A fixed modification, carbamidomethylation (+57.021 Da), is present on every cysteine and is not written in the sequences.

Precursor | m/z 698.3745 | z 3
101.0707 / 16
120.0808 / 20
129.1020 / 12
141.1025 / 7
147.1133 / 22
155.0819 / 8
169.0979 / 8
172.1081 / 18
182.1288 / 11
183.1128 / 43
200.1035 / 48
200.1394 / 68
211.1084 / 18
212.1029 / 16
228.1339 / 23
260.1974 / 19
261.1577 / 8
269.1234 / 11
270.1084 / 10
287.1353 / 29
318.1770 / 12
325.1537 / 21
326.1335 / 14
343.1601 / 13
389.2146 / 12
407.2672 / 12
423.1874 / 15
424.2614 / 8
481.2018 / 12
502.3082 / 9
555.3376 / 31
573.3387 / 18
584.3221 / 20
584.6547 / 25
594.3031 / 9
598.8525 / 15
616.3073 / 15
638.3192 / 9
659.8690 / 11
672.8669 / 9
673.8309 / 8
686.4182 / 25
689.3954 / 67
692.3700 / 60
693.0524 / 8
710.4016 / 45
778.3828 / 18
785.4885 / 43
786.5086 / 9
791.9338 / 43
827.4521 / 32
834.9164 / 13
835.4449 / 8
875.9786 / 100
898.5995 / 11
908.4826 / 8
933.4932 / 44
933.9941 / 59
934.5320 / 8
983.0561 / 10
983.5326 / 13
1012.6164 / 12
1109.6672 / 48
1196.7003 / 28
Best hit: QVDPAYTGRVGASEAALFLK - 0.90
Modifications: none
Calculated monoisotopic mass: 2092.0953 Da
Precursor mass error: +3.0 ppm
Explained intensity: 53%
Bonds covered: 8 of 19
Fragment assignments:
a1	101.0707
Imm-F	120.0808
y1-H2O	129.1020
internal PA-CO	141.1025
y1	147.1133
internal PA	169.0979
a2	200.1394
b2-NH3	211.1084
b2	228.1339
y2	260.1974
internal LF	261.1577
b3-H2O	325.1537
b3-NH3	326.1335
b3	343.1601
y3	407.2672
b4-NH3	423.1874
y17+++	584.3221
y17+++ isotope	584.6547
precursor-H2O+++	692.3700
y14++	710.4016
b16-H2O++	778.3828
y15++	791.9338
y16++	827.4521
b17-H2O++	834.9164
y17++	875.9786
y18++	933.4932
y18++ isotope	933.9941

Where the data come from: In terms of species, the sample is from Homo sapiens. Proteins were proteolysed with trypsin. The experiment used HCD for fragmentation.